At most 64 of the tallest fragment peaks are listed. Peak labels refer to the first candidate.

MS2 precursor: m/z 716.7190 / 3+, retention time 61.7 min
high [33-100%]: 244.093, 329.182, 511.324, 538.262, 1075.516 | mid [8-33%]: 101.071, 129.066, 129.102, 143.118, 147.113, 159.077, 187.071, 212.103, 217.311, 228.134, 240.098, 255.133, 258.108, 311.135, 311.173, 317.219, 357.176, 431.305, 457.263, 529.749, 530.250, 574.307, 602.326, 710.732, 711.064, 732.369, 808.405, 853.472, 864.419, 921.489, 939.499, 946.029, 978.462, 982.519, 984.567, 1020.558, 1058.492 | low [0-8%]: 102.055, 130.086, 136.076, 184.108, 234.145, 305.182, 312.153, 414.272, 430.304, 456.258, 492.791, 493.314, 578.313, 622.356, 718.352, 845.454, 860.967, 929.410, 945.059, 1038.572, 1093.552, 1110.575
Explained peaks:
- 147.113: y1
- 317.219: y3
- 414.272: y4
- 511.324: y5
- 853.472: y8
- 982.519: y9
- 1110.575: y10
- 860.967: y16^2
- 946.029: y18^2
- 258.108: b2
- 939.499: b9
- 1038.572: b10
- 129.102: y1-18
- 130.086: y1-17
- 622.356: y6-17
- 1093.552: y10-17
- 240.098: b2-18
- 311.135: b3-18
- 808.405: b8-18
- 921.489: b9-18
- 1020.558: b10-18
- 102.055: a1
- 101.071: imm. Q
ID: EQAVNRAGIVQEDVQPPGLK (99%)
Mods: none
Molecular formula: C92H154N28O31
Calculated mass: 2147.1335 Da
Mass error: +0.8 ppm
Backbone bonds with an ion: 10 of 19
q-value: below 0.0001
Protein: Small integral membrane protein 20 (Smim20, D3Z7Q2)
Stretches of unproven order: E1-Q2, A3-V4, N5-I9, D13-Q15, G18-L19
Probably co-isolated: GEGLPNFDNNNIK, 2+, precursor 716.35. Ions: b2 187.071, b3 244.093, b4 357.176, y5 602.326, y7 864.419, y8 978.462, y9 1075.516

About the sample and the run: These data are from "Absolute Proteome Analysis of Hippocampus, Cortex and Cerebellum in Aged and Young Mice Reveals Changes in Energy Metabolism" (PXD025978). The sample under study is from Mus musculus. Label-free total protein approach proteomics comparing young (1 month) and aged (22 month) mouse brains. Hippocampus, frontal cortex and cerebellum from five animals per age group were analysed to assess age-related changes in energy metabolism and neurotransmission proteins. Conditions of this sample: strain: C57BL/10J; extract: SDS lysate, MED FASP LysC and trypsin digest. Proteins were subjected to digestion with trypsin. Instrument: Q Exactive HF; fragmentation: HCD.